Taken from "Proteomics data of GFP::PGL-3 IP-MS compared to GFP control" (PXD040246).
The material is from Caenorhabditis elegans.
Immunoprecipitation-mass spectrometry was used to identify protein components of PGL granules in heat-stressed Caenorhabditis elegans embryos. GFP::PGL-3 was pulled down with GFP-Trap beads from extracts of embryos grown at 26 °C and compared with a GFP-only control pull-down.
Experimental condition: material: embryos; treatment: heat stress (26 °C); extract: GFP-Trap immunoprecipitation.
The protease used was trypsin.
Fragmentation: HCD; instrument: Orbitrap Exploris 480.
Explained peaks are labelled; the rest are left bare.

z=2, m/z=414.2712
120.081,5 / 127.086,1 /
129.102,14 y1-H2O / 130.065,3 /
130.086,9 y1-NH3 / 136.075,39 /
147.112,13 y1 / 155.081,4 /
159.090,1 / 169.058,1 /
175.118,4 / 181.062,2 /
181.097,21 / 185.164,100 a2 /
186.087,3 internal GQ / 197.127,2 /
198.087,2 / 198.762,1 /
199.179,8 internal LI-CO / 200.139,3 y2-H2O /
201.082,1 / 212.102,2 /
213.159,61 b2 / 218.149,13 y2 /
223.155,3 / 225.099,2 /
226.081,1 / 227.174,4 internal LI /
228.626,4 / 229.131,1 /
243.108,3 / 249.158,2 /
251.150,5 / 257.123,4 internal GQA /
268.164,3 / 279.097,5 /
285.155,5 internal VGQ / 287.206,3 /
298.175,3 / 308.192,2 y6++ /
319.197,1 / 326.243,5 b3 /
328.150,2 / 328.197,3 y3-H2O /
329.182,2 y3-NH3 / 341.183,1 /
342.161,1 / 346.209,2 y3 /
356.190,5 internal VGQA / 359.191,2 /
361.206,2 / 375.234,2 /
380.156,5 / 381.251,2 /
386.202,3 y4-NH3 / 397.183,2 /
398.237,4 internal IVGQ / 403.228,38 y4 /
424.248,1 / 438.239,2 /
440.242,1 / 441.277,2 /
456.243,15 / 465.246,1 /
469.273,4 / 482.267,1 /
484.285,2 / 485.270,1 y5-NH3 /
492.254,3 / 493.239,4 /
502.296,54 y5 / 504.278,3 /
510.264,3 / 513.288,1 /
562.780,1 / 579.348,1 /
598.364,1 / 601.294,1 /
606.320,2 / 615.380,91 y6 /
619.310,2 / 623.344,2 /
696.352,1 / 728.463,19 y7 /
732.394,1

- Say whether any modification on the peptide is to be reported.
  Modifications to report: none.

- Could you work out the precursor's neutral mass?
  Take the m/z, subtract 1.00728, multiply what remains by 2, and you get 826.528 Da.

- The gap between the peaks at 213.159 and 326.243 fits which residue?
  The residue matching the gap of 113.084 is leucine or isoleucine (L/I), residue mass 113.084.

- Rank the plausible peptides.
  VLIVGQAK - firm, 99%

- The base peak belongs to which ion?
  That peak, m/z 185.164, is a2: the first 2 residues (VL), charge 1+, minus CO.

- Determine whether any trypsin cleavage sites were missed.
  None were missed.

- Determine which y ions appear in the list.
  y1, y2, y3, y4, y5, y6 and y7.